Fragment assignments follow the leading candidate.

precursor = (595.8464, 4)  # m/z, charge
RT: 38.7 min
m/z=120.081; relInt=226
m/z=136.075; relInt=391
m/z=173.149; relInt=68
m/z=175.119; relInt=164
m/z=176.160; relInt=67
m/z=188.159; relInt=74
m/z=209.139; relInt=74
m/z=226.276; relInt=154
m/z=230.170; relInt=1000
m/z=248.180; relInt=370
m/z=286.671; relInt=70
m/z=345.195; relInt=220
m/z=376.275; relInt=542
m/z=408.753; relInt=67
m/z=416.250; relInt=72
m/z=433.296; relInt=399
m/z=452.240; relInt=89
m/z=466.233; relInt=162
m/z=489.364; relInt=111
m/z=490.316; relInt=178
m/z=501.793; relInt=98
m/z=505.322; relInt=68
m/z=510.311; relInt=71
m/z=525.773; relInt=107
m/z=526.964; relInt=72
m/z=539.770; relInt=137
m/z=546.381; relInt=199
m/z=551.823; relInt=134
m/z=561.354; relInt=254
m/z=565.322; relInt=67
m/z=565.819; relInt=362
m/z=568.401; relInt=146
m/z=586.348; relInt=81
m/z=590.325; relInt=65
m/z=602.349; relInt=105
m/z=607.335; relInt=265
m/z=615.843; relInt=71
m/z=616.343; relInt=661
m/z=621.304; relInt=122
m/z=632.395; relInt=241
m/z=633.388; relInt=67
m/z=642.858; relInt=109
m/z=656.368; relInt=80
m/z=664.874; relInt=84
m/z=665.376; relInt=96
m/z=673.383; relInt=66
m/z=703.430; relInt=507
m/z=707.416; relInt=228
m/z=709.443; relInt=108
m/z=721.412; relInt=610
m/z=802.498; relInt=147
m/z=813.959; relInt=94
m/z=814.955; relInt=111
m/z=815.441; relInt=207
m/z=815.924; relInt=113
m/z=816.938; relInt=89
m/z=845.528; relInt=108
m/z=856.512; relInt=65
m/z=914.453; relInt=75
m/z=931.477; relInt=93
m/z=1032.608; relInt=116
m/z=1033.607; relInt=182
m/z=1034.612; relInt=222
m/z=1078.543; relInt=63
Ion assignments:
y1 +K(+229.16): 376.275
y2 +N: 490.316
y3 +A: 561.354
y4 +A: 632.395
y5 +A: 703.430
y6 +V: 802.498
b1 +(+229.16)-D: 345.195
b3^2+ +K(+229.16)N: 408.753
b4^2+ +W: 501.793
b5^2+ +Q: 565.819
b6^2+ +T: 616.343
b7^2+ +P: 664.874
b8^2+ +L: 721.412
b9^3+ +H: 526.964
b12^3+ +VAA: 607.335
b7-NH3^2+: 656.368
whole tag: 230.170
b7^2+ iso1: 665.376
Best candidate: (+229.16)-DK(+229.16)NWQTPLHVAAANK(+229.16), probability 99%
PTMs: a TMT 6/10/11-plex tag on the N-terminus, a TMT 6/10/11-plex tag on K2 and a TMT 6/10/11-plex tag on K15 | Chemical formula: C99[13C]12H177N26[15N]3O28 | Precursor error: -2.8 ppm | Cleavages seen: 13 of 14 | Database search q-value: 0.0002 | Protein match: Serine/threonine-protein phosphatase 6 regulatory ankyrin repeat subunit B (ANKRD44, Q8N8A2) | Species: Homo sapiens | Precursor neutral mass: 2379.356 Da | Order not shown by the fragments: K2-N3

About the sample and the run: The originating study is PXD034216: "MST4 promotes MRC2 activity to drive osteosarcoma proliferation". Species of origin: Homo sapiens. Sample conditions: strain: SaOS-2; material: osteosarcoma cells; tmt mix: MST4 overexpression and empty vector control, three replicates each. Digestion protease: trypsin. Fragment spectra were generated by HCD and measured on Orbitrap Fusion.